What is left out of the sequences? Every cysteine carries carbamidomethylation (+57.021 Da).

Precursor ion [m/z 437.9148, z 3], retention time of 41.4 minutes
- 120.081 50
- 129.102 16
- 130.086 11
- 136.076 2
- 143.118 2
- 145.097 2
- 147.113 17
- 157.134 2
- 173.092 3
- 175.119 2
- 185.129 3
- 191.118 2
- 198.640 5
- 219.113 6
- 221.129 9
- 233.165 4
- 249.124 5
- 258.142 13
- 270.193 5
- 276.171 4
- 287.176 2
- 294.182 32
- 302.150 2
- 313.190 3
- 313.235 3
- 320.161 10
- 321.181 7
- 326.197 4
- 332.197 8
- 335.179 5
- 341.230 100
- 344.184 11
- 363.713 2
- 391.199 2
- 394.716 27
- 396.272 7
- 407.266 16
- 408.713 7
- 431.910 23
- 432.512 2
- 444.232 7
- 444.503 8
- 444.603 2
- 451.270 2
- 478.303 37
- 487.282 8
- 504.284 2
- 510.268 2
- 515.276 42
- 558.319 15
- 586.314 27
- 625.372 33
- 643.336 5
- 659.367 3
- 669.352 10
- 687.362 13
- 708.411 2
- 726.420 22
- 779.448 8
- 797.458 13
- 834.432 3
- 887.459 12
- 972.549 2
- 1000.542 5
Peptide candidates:
1. [+43.0058]-RLAMATFALFK	99%
Modifications: carbamylation on the N-terminus
Molecular formula: C61H98N16O14S
Monoisotopic mass: 1310.7169 Da
Precursor error: +4.3 ppm
Explained intensity: 73%
Bond coverage: 7 of 10
Source protein: Steroid 17-alpha-hydroxylase/17,20 lyase (CYP17A1, P05093)
Residues: 126-136
Taxon: Homo sapiens
Neutral mass: 1310.723 Da
Order taken from the database: R1-M4
Assignments: F immonium at 120.08 | y_1-H2O+ at 129.10 | y_1-NH3+ at 130.09 | int. AT-CO at 145.10 | y_1+ at 147.11 | int. LA-CO at 157.13 | int. AT at 173.09 | int. LA at 185.13 | int. FA-CO at 191.12 | int. FA at 219.11 | int. TF-CO at 221.13 | int. TF at 249.12 | b_4++ at 258.14 | y_2-H2O+ at 276.17 | y_2+ at 294.18 | int. ATF-H2O at 302.15 | y_5++ at 313.19 | int. ATF at 320.16 | int. FAL at 332.20 | b_6-H2O++ at 335.18 | b_6++ at 344.18 | y_6++ at 363.71 | int. ATFA at 391.20 | y_3+ at 407.27 | b_7-H2O++ at 408.71 | prec-H2O+++ at 431.91 | b_8-H2O++ at 444.23 | y_4+ at 478.30 | a_4+ at 487.28 | b_4+ at 515.28 | a_5+ at 558.32 | b_5+ at 586.31 | y_5+ at 625.37 | a_6+ at 659.37 | b_6-H2O+ at 669.35 | b_6+ at 687.36 | y_6-H2O+ at 708.41 | y_6+ at 726.42 | y_7-H2O+ at 779.45 | y_7+ at 797.46 | b_7+ at 834.43 | b_8-H2O+ at 887.46 | b_9-H2O+ at 1000.54

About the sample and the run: The sample derives from Homo sapiens. Conditions of this sample: clinical group: histologically normal; time: adult; material: adrenal gland; extract: SDS-PAGE gel protein fractionation; method: gel fractionation, LTQ Orbitrap Velos; fraction: 06. The digestion used trypsin. Peptide fragmentation: HCD.